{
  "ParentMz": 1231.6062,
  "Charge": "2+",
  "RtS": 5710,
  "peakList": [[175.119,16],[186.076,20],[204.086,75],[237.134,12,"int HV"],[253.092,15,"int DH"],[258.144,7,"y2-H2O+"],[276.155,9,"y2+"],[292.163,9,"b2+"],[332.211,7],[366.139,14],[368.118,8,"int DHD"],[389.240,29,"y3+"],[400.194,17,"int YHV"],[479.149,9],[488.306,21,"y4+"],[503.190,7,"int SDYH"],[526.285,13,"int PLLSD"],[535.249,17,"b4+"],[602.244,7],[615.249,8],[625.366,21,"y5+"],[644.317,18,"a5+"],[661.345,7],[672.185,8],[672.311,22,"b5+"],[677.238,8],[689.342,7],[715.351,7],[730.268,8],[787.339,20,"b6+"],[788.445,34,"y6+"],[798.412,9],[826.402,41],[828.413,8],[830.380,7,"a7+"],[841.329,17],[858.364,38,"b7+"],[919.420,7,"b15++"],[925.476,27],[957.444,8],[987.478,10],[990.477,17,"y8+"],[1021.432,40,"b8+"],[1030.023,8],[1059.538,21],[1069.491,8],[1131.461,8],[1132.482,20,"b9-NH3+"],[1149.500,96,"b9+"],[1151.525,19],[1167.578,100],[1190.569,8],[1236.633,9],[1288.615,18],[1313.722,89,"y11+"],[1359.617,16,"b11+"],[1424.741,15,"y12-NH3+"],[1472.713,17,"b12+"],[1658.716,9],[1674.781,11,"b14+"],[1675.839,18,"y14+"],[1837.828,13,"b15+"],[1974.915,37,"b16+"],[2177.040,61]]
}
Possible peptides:
1. YKQDHDAYQPLLSDYHVLEK | secure
PTMs: none | Bond coverage: 14 of 19 | Source protein: LTD domain-containing protein (A0A5K4FFR4) | Location: 174-193 | Taxon: Schistosoma mansoni | Stretches of unproven order: Y1-K2, Q3-D4, P10-L11, S13-D14, E19-K20

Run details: This sample is of Schistosoma mansoni origin. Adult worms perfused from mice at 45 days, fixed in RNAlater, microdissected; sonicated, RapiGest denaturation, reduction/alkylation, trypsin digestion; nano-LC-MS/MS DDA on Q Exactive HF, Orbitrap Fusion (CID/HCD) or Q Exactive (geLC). The sample: material: male head; time: adult, 45 days after mouse infection; sex: male. The digestion used trypsin.